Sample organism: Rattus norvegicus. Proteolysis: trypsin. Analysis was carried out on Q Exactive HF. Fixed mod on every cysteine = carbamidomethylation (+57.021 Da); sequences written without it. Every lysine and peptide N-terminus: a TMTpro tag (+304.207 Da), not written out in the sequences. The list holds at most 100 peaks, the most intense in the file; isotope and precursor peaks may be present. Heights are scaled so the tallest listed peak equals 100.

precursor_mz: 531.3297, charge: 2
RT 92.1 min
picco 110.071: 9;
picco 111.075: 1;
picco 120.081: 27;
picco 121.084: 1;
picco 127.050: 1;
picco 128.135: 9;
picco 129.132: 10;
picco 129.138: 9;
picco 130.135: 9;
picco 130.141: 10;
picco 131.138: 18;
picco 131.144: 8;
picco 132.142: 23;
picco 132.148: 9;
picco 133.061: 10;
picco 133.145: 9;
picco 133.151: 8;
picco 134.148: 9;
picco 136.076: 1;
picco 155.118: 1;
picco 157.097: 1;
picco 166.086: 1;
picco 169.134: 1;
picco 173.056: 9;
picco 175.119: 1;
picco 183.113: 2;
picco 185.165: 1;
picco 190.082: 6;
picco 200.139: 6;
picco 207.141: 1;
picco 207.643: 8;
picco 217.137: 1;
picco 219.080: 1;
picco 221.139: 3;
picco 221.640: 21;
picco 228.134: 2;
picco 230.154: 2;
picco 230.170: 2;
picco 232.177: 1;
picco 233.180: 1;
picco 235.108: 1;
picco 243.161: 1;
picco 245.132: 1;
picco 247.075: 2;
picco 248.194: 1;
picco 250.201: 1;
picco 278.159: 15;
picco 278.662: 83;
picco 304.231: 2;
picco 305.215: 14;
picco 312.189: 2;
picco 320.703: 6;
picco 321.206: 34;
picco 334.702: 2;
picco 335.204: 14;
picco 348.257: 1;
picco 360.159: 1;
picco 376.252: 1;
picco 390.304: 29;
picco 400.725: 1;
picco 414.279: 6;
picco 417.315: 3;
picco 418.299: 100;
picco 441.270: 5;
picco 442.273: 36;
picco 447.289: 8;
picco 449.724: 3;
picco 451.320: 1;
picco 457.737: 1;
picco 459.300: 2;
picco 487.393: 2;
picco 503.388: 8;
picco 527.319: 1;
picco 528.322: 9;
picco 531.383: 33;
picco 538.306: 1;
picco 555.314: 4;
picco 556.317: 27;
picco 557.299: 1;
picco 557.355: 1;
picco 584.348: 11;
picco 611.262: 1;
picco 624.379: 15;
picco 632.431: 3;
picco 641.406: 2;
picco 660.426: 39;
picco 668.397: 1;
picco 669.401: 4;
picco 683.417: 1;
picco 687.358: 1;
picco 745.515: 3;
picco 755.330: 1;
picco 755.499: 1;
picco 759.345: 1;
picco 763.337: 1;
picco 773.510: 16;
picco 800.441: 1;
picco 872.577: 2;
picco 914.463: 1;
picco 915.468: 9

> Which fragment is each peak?
190.082 y2 +GN, 418.299 b1 +I, 660.426 b3 +LE, 773.510 b4 +I, 872.577 b5 +V, 173.056 y2-NH3, 755.499 b4-H2O, 390.304 a1, 503.388 a2, 632.431 a3, 745.515 a4, 305.215 intact tag, 128.135 tag reporter, 129.132 tag reporter, 129.138 tag reporter, 130.135 tag reporter, 130.141 tag reporter, 131.138 tag reporter, 131.144 tag reporter, 132.142 tag reporter, 132.148 tag reporter, 133.145 tag reporter, 133.151 tag reporter, 134.148 tag reporter

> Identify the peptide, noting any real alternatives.
ILEIVGN
ID confidence: probable

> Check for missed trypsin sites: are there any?
It has none.

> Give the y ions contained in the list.
y2.

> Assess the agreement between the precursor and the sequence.
Calculation gives m/z 531.3299, hence an error of -0.4 ppm.

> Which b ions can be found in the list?
b1, b3, b4 and b5.